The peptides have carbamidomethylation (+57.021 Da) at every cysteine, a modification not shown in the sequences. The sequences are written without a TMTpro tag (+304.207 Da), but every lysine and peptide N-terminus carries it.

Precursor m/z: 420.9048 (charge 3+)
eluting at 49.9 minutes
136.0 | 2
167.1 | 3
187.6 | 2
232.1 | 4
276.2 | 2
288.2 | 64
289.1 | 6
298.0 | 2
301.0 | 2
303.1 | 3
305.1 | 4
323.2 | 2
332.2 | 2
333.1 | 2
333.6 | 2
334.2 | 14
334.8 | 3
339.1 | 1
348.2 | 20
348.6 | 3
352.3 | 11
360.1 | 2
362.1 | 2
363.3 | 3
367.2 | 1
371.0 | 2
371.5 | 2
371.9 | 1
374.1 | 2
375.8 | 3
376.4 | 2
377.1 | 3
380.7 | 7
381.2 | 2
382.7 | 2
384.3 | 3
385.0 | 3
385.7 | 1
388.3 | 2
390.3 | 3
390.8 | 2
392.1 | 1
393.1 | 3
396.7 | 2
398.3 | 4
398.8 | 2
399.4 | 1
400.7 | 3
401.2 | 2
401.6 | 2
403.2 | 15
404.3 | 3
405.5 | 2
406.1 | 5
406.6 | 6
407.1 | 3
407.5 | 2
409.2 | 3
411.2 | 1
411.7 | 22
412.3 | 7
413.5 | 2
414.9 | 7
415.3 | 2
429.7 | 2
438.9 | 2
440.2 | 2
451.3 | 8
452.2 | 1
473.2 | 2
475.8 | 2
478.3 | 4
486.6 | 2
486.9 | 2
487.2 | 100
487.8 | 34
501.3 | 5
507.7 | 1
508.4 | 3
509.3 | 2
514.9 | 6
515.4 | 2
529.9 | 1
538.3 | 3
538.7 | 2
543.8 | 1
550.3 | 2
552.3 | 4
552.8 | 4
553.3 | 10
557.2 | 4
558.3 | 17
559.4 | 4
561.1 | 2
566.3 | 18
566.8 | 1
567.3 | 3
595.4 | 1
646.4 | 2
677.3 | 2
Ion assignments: 288.2 (y2), 403.2 (y3), 566.3 (y4), 352.3 (y5^2), 380.7 (y6^2), 501.3 (b2), 558.3 (b3), 348.2 (b4^2), 487.2 (b6^2), 136.0 (Y immonium), 404.3 (y3+i), 559.4 (b3+i)
Top hit: PVGHYDLR
Confidence: very high, 99%
Modified residues: only the fixed ones | Elemental formula: C51[13C]7H90N14[15N]2O15 | Precursor error: -1.7 ppm | Bond coverage: 5 of 7 | Source protein: 2-oxoadipate dioxygenase/decarboxylase (KY5_7873c, A0A291QME2) | Position in protein: 87-94 | Taxon: Streptomyces formicae | Precursor neutral mass: 1259.693 Da

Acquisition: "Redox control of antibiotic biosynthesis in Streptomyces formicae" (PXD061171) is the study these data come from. The sample comes from Streptomyces formicae. Sample details: material: whole-cell biomass; medium: SFM agar; time: 5 days growth. The digest was prepared with trypsin. Acquired on Orbitrap Eclipse with CID. MS2 resolution: low (0.5 m/z tolerance).